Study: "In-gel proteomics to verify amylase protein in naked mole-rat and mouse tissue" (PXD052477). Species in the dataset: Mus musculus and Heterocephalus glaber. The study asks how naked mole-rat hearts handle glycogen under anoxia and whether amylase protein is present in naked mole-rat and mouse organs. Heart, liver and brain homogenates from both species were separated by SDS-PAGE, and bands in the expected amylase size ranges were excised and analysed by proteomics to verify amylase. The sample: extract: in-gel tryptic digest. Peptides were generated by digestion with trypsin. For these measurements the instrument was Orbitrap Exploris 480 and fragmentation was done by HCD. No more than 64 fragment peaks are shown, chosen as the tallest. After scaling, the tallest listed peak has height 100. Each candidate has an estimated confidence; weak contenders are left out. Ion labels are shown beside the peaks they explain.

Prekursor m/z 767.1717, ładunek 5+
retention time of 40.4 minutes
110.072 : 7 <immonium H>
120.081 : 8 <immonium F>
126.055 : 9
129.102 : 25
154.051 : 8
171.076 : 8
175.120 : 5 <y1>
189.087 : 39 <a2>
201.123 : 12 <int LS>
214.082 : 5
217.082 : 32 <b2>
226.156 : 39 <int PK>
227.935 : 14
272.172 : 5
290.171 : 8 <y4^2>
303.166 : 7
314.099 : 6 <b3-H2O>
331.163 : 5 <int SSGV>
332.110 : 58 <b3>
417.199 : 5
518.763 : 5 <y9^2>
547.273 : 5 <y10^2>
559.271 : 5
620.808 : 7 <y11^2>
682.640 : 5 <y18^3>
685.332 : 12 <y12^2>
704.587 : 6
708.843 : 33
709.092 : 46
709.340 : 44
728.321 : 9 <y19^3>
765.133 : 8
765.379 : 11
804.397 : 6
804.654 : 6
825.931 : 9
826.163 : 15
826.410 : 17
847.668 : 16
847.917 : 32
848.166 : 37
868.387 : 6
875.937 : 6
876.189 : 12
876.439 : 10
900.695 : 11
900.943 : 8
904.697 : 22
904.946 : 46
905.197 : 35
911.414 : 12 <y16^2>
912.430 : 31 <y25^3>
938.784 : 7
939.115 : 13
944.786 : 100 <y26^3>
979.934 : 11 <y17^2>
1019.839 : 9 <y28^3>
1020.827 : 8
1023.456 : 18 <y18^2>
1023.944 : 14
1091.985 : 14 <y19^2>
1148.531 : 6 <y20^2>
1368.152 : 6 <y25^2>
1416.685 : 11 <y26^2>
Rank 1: SEDLSSGVPKPPAASILHSHSYSDEFGPSGTDFTRR
Est. probability: 0.90
Mods: none
Formula: C166H251N47O58
Calculated mass: 3830.8136 Da
Precursor mass error: +2.2 ppm
Intensity explained: 46%
Order not fixed by the main ion series: S1-E2, L4-V8, P9-K10, P12-I16, S21-D24, P28-D32, F33-R35